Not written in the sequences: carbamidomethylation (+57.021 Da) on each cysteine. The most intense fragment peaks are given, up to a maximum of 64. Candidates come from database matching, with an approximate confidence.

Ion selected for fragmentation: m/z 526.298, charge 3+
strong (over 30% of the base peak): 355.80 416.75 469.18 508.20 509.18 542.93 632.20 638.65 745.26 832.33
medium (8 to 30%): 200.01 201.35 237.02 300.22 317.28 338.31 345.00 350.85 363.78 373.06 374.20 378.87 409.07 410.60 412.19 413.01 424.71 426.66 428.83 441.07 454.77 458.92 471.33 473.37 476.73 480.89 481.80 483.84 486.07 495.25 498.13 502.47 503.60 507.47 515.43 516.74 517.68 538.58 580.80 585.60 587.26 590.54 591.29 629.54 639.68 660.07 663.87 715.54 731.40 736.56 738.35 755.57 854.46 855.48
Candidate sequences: {"YLNQILPEAFAAVK": "tentative"}
Precursor neutral mass: 1575.872 Da
Fragment annotation: y8 at 832.33 | b6 at 745.26 | y8(2+) at 416.75 | b5 at 632.20 | y9(2+) at 473.37 | b8(2+) at 486.07 | y3 at 317.28

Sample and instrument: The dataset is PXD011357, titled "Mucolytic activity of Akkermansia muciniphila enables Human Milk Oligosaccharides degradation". The sample was obtained from Akkermansia muciniphila ATCC BAA-835. Sample details: strain: Muc T (ATCC BAA-835); material: cells; genotype: wild type; medium: basal medium with 0.5% purified mucin; time: 15 h. The digesting enzyme was trypsin. MS2 spectra: CID, acquired on LTQ Orbitrap. Fragment tolerance: 0.5 m/z.